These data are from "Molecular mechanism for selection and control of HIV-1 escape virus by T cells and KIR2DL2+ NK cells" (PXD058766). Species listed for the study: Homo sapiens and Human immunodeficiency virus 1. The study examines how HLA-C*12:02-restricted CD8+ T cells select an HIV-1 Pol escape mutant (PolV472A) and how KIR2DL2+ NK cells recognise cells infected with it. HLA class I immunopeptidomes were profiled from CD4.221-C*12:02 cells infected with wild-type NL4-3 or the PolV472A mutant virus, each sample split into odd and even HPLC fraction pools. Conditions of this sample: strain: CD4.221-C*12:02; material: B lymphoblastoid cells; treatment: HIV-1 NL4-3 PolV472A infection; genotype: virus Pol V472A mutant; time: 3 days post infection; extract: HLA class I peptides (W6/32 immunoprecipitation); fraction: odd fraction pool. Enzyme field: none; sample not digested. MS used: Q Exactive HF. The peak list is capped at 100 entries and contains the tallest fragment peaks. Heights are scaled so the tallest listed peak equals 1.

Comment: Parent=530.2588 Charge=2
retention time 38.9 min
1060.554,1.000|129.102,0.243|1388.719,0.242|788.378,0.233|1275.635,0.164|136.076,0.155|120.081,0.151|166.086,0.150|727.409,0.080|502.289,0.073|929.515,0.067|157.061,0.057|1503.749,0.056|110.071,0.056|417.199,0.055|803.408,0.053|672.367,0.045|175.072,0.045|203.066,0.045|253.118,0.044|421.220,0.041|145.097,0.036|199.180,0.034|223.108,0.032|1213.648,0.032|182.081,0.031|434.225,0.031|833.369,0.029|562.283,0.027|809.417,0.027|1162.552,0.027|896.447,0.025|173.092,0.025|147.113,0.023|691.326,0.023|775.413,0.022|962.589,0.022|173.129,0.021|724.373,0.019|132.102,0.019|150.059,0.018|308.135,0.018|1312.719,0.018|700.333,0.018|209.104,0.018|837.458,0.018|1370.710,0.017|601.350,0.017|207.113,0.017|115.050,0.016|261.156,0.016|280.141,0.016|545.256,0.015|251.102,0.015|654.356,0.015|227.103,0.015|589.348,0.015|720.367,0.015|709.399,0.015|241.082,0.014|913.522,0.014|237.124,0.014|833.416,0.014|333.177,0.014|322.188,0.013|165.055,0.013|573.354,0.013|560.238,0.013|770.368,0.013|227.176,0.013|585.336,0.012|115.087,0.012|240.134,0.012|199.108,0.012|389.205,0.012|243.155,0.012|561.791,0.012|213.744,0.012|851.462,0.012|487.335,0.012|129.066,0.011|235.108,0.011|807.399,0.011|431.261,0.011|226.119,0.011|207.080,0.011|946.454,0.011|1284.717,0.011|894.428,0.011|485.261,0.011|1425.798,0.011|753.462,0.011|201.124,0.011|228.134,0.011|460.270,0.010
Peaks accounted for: 166.09 is y1; 253.12 is y2; 809.42 is y7; 896.45 is y8; 251.10 is b2; 720.37 is b6; 807.40 is b7; 894.43 is b8; 235.11 is y2-H2O; 223.11 is a2; 120.08 is imm F; 136.08 is imm Y
Proposed peptide: YSKNLNSSF
Assignment confidence: 99%
Close rivals: none
Calculated mass: 1058.5033 Da | Bonds covered: 5 of 8 | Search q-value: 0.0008 | Protein match: Protein MMS22-like (MMS22L, Q6ZRQ5) | Protein positions: 430-438 | Species: Homo sapiens | Precursor neutral mass: 1058.503 Da | Order not fixed by the main ion series: K3-N6